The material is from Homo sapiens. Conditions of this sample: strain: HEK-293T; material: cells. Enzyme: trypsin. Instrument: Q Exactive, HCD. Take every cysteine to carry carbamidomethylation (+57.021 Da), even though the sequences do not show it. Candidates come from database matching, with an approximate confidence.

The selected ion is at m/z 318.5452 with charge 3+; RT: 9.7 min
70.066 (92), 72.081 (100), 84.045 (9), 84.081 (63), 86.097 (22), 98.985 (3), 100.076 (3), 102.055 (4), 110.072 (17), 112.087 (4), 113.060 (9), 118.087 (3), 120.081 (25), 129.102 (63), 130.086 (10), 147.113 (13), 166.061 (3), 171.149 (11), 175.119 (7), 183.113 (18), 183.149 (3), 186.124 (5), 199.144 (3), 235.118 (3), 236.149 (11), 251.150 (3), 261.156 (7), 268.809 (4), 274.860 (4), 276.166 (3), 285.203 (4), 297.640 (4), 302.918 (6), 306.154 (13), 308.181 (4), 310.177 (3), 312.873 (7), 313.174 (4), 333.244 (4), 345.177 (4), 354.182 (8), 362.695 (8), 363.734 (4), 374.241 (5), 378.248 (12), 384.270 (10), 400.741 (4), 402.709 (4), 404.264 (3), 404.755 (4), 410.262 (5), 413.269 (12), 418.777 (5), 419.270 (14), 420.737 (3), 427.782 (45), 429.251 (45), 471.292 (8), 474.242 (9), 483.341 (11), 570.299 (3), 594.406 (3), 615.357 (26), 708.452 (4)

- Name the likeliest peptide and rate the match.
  {"VVRKPLNK": "very strong, 99%"}

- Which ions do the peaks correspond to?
  147.11 (y1); 261.16 (y2); 374.24 (y3); 471.29 (y4); 236.15 (y4^2); 378.25 (y6^2); 427.78 (y7^2); 199.14 (b2); 483.34 (b4); 404.26 (b7^2); 129.10 (y1-H2O); 130.09 (y1-NH3); 419.27 (y7-NH3^2); 171.15 (a2); 312.87 (prec-NH3^3); 285.20 (int RK); 384.27 (int VRK); 70.07 (imm P); 72.08 (imm V); 84.08 (imm K-NH3); 86.10 (imm L/I); 112.09 (imm R-NH3)

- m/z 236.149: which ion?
  m/z 236.149 = y4^2; the last 4 residues (PLNK), charge 2+.

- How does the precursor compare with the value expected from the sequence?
  The error is -4.6 ppm relative to the theoretical m/z of 318.5467.

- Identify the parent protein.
  Small ribosomal subunit protein eS6 (RPS6, P62753), residues 157 to 164.